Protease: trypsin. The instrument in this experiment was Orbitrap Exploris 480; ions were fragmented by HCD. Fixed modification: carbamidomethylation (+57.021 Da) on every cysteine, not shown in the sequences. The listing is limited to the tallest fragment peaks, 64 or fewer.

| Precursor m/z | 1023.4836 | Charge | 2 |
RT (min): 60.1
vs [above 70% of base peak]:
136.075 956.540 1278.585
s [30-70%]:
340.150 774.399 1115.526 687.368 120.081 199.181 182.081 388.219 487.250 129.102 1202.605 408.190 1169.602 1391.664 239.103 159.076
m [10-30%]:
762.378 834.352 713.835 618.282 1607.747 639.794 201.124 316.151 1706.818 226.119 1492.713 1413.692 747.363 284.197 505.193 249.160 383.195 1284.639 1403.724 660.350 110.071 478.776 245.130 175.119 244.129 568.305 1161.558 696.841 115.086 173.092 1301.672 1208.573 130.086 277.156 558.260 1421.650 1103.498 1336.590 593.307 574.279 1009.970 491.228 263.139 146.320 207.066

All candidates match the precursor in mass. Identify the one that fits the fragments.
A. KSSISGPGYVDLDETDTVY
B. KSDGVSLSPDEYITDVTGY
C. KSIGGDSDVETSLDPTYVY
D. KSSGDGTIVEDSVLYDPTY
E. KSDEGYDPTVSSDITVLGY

Choice B, KSDGVSLSPDEYITDVTGY. Ion types: b and y; matched: 1 for A, 15 for B, 1 for C, 2 for D and 2 for E.

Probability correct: 0.99
Peak identities:
- y1, 182.081
- y2, 239.103
- y3, 340.150
- b5, 487.250
- b6, 574.279
- b7, 687.368
- b8, 774.399
- b11, 1115.526
- b11^2, 558.260
- b12, 1278.585
- b12^2, 639.794
- b13, 1391.664
- b14, 1492.713
- b15, 1607.747
- b16, 1706.818
- int(GVS-18), 226.119
- int(GVS), 244.129
- int(TDV), 316.151
- int(PDEY), 505.193
- immonium Y, 136.075